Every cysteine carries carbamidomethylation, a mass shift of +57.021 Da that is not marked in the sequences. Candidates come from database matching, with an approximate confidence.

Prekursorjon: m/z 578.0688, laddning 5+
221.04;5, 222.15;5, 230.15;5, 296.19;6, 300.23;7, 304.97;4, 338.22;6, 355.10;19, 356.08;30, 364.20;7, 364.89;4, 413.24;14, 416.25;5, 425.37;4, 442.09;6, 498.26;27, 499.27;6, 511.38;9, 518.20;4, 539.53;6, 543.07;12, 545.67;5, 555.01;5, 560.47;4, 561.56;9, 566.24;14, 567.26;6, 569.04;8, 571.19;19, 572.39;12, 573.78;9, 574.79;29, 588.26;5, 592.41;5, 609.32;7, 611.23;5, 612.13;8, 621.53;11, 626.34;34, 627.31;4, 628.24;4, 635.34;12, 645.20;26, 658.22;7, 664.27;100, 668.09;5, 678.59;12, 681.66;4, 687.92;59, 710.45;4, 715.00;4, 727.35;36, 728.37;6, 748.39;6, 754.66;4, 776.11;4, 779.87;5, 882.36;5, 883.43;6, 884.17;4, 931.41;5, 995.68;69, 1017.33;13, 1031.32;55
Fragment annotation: y2 (338.22), y3 (498.26), y4 (626.34), y5 (727.35), b3 (296.19), b15+++ (621.53), b17++ (995.68), b18++ (1031.32), b18+++ (687.92), y4-NH3 (609.32), b16+++ or b10++ (645.20), y12++ or b17+++ (664.27), prec-H2O^5 (574.79), y4 13C (627.31), y5 13C (728.37)
Candidates, best first:
* TGHHNMYREYRDTTVAGAVTQCYR, confident
Monoisotopic mass: 2885.3086 Da
Bonds covered: 8 of 23
Source protein: Large ribosomal subunit protein eL20 (rpl-18A, O44480)

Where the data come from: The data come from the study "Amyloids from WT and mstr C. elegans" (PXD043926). Organism(s): Caenorhabditis elegans. The study profiles the amyloid proteome of Caenorhabditis elegans, comparing wild-type (N2) worms with an mstr strain. Amyloids were enriched from young adult worms and analysed by bottom-up proteomics. Recorded for this sample: strain: N2; genotype: wild type; material: whole worms; time: young adult; extract: amyloid enrichment (water-recovered, NaCl-precipitated insoluble fraction). Enzyme: trypsin. Instrument: Orbitrap Fusion Lumos; fragmentation: HCD. Low-resolution MS/MS; allow 0.5 m/z on fragment masses.